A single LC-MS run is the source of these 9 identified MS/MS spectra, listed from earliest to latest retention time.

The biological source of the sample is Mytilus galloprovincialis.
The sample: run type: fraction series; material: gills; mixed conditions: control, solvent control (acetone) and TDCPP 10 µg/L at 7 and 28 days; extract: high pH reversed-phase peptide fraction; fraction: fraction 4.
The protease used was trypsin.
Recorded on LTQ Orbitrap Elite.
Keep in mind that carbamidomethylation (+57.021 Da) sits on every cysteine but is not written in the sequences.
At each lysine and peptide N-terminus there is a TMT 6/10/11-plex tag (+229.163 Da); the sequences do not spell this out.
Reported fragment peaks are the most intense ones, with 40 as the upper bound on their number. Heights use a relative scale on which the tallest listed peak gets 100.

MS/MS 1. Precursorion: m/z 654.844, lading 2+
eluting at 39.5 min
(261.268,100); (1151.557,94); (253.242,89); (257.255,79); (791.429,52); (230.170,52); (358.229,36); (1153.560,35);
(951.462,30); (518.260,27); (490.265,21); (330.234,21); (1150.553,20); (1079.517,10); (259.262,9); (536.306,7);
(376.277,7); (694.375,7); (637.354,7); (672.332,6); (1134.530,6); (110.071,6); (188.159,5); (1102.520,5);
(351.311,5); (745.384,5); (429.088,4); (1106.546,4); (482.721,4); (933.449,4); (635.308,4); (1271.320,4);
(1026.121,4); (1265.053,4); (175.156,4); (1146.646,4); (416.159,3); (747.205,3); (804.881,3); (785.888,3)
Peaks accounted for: {"376.277": "y1", "536.306": "y2", "637.354": "y3", "694.375": "y4", "791.429": "y5", "951.462": "y6", "358.229": "b1", "518.260": "b2", "672.332": "b4", "933.449": "y6-H2O", "330.234": "a1", "490.265": "a2", "416.159": "CPGT internal", "230.170": "intact tag"}
Putative peptide: QCPGTCK 99%

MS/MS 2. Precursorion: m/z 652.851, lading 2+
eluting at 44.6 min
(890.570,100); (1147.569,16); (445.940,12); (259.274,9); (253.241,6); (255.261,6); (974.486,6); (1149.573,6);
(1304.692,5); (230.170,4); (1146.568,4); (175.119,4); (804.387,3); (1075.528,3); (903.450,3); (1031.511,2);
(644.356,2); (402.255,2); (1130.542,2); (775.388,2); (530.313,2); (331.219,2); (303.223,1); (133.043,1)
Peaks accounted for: {"175.119": "y1", "775.388": "y7", "331.219": "b1", "402.255": "b2", "530.313": "b3", "644.356": "b4", "804.387": "b5", "903.450": "b6", "974.486": "b7", "1031.511": "b8", "303.223": "a1", "1304.692": "precursor", "133.043": "immonium C(cam)", "230.170": "intact tag"}
Putative peptide: TAQNCVAGVR 90%

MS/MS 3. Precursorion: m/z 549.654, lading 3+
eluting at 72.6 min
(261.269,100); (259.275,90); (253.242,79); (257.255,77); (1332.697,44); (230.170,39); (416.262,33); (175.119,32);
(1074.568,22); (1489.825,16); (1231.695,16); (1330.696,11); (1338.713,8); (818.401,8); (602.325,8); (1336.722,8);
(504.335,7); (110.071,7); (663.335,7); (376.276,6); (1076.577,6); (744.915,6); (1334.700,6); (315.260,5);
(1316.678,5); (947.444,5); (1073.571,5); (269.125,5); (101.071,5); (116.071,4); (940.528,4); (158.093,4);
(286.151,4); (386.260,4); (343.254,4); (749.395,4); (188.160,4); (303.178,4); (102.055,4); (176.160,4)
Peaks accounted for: {"175.119": "y1", "303.178": "y2", "416.262": "y3", "602.325": "y5", "818.401": "y7", "947.444": "y8", "343.254": "b1", "1231.695": "b7", "158.093": "y1-NH3", "286.151": "y2-NH3", "315.260": "a1", "101.071": "immonium Q", "102.055": "immonium E", "230.170": "intact tag"}
Putative peptide: LKESEADLQR 99%

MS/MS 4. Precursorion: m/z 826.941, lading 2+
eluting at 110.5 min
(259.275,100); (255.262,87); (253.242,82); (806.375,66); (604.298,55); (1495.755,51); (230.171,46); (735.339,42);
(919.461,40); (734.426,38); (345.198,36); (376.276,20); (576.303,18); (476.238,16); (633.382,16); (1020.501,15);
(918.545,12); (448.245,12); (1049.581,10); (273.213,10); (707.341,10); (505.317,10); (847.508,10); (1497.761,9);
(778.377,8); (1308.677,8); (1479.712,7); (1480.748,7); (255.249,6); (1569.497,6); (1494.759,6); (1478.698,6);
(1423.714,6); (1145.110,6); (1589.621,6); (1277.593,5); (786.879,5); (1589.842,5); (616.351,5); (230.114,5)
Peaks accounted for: {"376.276": "y1", "505.317": "y2", "633.382": "y3", "734.426": "y4", "847.508": "y5", "918.545": "y6", "1049.581": "y7", "1308.677": "y9", "345.198": "b1", "476.238": "b2", "604.298": "b3", "735.339": "b4", "806.375": "b5", "919.461": "b6", "1020.501": "b7", "1277.593": "b9", "616.351": "y3-NH3", "448.245": "a2", "576.303": "a3", "707.341": "a4", "778.377": "a5", "230.114": "TQ internal", "230.171": "intact tag"}
Putative peptide: DMQMAITQEK 99%

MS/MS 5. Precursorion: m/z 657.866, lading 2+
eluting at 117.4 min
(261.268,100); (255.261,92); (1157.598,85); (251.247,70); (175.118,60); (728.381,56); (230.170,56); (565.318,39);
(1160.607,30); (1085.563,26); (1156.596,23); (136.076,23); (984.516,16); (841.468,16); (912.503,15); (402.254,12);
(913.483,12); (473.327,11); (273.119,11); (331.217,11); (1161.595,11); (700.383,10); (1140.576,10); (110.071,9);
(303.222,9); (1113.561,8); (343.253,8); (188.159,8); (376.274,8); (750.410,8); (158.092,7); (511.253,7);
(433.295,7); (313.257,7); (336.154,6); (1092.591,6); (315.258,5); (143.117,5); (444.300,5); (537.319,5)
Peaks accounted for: {"175.118": "y1", "750.410": "y6", "913.483": "y7", "984.516": "y8", "331.217": "b1", "402.254": "b2", "565.318": "b3", "728.381": "b4", "841.468": "b5", "912.503": "b6", "158.092": "y1-NH3", "273.119": "y2-NH3", "303.222": "a1", "537.319": "a3", "700.383": "a4", "511.253": "AYYI internal", "136.076": "immonium Y", "230.170": "intact tag"}
Putative peptide: TAYYIALDR 99%

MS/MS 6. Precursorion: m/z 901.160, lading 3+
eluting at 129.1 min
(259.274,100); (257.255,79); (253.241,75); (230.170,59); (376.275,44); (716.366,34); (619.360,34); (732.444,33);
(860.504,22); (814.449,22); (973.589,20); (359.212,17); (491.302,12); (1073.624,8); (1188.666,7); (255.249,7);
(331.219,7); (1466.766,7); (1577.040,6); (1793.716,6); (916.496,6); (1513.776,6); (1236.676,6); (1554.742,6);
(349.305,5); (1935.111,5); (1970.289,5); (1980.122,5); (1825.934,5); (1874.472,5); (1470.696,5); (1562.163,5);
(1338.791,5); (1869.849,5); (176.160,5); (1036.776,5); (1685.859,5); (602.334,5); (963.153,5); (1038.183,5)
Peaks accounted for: {"376.275": "y1", "491.302": "y2", "619.360": "y3", "732.444": "y4", "860.504": "y5", "973.589": "y6", "359.212": "b1", "716.366": "b4", "1073.624": "b5", "1236.676": "b6", "602.334": "y3-NH3", "331.219": "a1", "230.170": "intact tag"}
Putative peptide: ELEDKYYNNTLQIQDK 99%

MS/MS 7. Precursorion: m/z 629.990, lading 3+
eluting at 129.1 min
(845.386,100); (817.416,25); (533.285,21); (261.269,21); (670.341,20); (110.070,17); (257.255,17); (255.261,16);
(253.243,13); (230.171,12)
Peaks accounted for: {"533.285": "y4", "670.341": "y5", "817.416": "y6", "845.386": "b7", "110.070": "immonium H", "230.171": "intact tag"}
Putative peptide: EAEGGGDILFHFNPR 90%

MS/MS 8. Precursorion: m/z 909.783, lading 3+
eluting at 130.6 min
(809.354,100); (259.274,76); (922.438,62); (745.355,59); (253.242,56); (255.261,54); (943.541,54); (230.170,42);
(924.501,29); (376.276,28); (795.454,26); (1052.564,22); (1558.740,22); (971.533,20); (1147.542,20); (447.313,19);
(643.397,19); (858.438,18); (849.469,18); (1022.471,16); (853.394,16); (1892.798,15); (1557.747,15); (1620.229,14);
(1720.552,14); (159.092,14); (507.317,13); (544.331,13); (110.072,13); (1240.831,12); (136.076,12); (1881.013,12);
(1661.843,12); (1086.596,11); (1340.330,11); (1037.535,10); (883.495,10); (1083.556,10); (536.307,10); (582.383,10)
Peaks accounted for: {"376.276": "y1", "447.313": "y2", "795.454": "y5", "924.501": "y6", "1052.564": "y7", "809.354": "b5", "922.438": "b6", "1147.542": "b8", "745.355": "b5-CH4SO", "858.438": "b6-CH4SO", "1083.556": "b8-CH4SO", "136.076": "immonium Y", "159.092": "immonium W", "230.170": "intact tag"}
Putative peptide: TTM[Oxidation]DDLPQPTGSWQEGYQAK 90%

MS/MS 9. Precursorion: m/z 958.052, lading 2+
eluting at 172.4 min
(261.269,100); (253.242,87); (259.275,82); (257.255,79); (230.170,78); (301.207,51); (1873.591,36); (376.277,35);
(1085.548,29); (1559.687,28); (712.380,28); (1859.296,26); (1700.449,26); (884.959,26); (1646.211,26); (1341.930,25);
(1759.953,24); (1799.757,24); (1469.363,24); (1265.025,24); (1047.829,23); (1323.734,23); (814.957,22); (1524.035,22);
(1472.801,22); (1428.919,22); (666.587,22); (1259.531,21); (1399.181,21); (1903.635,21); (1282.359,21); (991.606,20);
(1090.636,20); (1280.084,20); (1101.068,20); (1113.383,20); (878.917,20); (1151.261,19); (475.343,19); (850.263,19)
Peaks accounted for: {"376.277": "y1", "475.343": "y2", "1090.636": "y7", "301.207": "b1", "712.380": "b5", "1085.548": "b8", "230.170": "intact tag"}
Putative peptide: APAENIMELELVK 90%